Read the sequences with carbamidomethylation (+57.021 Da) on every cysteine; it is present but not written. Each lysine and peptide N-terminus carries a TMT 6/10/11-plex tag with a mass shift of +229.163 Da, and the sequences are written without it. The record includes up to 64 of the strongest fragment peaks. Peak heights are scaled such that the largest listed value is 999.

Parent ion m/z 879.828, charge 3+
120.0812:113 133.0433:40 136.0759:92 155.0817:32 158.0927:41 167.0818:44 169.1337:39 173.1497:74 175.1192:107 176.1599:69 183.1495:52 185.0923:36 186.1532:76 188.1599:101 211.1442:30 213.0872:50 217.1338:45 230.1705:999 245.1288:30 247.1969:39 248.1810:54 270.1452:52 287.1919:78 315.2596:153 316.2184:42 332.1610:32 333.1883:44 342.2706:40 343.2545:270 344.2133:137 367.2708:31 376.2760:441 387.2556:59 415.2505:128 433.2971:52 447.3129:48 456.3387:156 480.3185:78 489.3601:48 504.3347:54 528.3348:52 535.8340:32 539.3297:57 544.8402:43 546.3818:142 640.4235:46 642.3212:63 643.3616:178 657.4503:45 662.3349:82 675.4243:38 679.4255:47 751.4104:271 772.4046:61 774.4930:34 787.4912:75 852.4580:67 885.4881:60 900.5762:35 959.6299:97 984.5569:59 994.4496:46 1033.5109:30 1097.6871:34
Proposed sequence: ILPSFICCTIDEPEKK
Reliability: very strong
Modifications: only the fixed ones; Monoisotopic mass: 2636.4526 Da; Share of listed intensity explained: 46%; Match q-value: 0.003; Species: Emiliania huxleyi; Measured neutral mass: 2636.462 Da; Order not fixed by the main ion series: P3-S4, C7-D11, P13-E14
Ions assigned: cleaved tag = 230.1705, y1 = 376.2760, b1 = 343.2545, b2 = 456.3387, a1 = 315.2596, immonium F = 120.0812, y4 = 959.6299, y4++ = 480.3185, b5 = 787.4912, b4 = 640.4235, y5++ = 544.8402, immonium C(cam) = 133.0433, b6 = 900.5762, int(PSF) = 332.1610, y5-H2O++ = 535.8340, y2++ = 367.2708

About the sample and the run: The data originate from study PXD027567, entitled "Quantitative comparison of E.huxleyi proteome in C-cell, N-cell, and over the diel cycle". The origin of the sample is Emiliania huxleyi. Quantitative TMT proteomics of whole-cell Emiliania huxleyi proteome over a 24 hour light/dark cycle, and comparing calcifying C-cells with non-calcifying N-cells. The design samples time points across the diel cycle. Cleavage enzyme: trypsin. Spectra from Q Exactive HF, fragmentation method HCD.